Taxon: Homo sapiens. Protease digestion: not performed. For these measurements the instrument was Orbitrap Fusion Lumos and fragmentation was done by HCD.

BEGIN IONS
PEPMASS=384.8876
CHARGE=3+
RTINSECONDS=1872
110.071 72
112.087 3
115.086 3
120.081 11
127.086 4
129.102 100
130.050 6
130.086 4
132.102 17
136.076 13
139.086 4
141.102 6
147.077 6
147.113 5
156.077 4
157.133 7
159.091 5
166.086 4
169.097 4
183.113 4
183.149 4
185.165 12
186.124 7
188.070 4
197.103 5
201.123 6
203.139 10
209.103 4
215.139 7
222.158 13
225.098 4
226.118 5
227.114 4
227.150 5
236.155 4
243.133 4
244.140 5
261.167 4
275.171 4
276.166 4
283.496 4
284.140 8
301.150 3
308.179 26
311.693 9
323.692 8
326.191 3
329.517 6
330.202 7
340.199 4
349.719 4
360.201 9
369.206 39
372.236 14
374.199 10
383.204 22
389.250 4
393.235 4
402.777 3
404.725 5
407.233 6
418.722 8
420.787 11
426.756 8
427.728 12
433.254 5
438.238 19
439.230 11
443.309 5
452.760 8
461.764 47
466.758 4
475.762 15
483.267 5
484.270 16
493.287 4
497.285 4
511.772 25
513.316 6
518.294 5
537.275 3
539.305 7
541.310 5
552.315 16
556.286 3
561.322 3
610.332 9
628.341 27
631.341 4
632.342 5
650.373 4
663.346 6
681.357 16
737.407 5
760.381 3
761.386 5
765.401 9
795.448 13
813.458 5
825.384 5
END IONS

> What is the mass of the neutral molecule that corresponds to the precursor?
With 1.00728 as the proton mass, (m/z − 1.00728) × 3 = 1151.641 Da.

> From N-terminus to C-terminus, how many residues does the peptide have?
Length: 11 residues.

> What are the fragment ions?
110.07 = imm H | 112.09 = imm R-NH3 | 132.10 = y1 | 169.10 = b2-NH3 | 186.12 = b2 | 203.14 = y2 | 301.15 = b3 | 340.20 = y3 | 407.23 = b8++ | 426.76 = y8++ | 466.76 = b9-H2O++ | 475.76 = b9++ | 484.27 = y9++ | 795.45 = b8-H2O | 813.46 = b8

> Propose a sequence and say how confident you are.
GKDGRVISHAI, probability 0.98

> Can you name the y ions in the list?
y1, y2, y3, y8 and y9.

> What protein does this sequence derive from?
Carbamoyl-phosphate synthase [ammonia], mitochondrial (CPS1, P31327), residues 1182 to 1192.